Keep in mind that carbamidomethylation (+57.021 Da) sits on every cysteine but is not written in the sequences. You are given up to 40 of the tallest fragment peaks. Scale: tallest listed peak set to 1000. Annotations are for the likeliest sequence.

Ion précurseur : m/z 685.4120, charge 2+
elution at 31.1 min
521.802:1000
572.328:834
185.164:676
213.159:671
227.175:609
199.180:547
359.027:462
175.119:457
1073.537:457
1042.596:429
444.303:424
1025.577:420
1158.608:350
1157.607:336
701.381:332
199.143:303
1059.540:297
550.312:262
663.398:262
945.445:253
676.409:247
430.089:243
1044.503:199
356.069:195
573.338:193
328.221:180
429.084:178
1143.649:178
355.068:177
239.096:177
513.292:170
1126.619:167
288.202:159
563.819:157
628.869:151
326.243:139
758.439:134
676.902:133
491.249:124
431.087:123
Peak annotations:
- y1, 175.119
- a2, 199.180
- b2, 227.175
- y2, 288.202
- b3, 328.221
- y3, 444.303
- y9-17^2, 513.292
- y9^2, 521.802
- y10^2, 572.328
- y11^2, 628.869
- prec-18^2, 676.409
- prec-17^2, 676.902
- y9-17, 1025.577
- y9, 1042.596
- y10-17, 1126.619
- y10, 1143.649
Suggested sequence: LITPSVLSDRLR
Match confidence: high, 99%
Other candidates: none
PTMs: none
Chemical formula: C60H108N18O18
Explained intensity: 48%
Cleavages seen: 6 of 11
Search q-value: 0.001
Order not shown by the fragments: P4-D9
Probable second peptide in the scan: IVLVEDPISQEK, 2+, precursor 685.38. Ions: b2 213.159, b3 326.243, y6 701.381, y8 945.445, y10 1157.607

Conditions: Source species: Nicotiana benthamiana. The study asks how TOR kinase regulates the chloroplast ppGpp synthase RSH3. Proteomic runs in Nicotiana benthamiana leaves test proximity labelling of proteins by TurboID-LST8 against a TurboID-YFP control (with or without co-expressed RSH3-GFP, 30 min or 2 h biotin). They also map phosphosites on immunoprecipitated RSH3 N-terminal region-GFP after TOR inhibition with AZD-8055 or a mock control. Recorded for this sample: material: leaf; treatment: AZD-8055 (TOR inhibitor); dose: 10 µM. Enzymatic digestion was performed using trypsin. How were the spectra acquired? On Q Exactive, using HCD.